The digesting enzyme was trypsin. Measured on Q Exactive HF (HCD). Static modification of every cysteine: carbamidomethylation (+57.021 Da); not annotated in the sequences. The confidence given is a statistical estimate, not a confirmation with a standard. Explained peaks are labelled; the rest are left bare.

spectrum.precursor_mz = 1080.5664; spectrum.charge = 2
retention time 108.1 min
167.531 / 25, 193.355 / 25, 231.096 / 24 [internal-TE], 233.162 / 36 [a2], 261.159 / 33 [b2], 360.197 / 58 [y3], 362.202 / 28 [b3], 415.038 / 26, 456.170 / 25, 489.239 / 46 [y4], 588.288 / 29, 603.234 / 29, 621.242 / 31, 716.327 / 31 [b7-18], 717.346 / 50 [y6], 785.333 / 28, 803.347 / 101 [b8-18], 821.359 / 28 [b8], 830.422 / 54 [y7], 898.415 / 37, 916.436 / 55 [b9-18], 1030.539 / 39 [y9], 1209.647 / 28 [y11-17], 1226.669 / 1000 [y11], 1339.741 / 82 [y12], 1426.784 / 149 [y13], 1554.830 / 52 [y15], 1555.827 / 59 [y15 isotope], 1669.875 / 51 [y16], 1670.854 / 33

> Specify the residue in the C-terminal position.
R (arginine).

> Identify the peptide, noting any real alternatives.
IFTEDGASIPVTVIEVEANR
Confidence: 99%